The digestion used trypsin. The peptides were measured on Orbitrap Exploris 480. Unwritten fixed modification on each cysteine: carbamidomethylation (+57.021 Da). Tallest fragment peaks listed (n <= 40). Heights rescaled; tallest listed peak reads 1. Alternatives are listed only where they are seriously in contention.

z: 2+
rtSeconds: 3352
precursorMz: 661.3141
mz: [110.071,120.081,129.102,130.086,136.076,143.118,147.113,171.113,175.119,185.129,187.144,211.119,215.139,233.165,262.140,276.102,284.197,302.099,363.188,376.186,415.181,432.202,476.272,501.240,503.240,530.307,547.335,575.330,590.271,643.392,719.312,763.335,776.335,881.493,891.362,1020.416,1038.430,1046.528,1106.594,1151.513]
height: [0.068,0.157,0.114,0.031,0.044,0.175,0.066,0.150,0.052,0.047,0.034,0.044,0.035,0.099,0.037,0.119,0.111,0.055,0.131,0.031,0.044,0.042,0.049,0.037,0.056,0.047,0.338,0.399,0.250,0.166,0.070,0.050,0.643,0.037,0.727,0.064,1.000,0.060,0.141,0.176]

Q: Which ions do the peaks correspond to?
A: 276.102: y2, 432.202: y3, 503.240: y4, 590.271: y5, 719.312: y6, 776.335: y7, 891.362: y8, 1038.430: y9, 1151.513: y10, 171.113: b2, 284.197: b3, 1046.528: b10, 1020.416: y9-H2O, 143.118: a2, 302.099: DGE internal, 376.186: IFD internal, 120.081: imm F

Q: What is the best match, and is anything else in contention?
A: GIIFDGESARPC (almost certain)

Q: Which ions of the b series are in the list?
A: b2, b3 and b10.

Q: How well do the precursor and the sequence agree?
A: Calc. m/z 661.3139, error +0.3 ppm.

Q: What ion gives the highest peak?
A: The annotation at m/z 1038.430 is y9, which stands for the last 9 residues (FDGESARPC), charge 1+.

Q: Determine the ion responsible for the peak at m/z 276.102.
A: Ion: y2. m/z: 276.102. Corresponds to the last 2 residues (PC), charge 1+.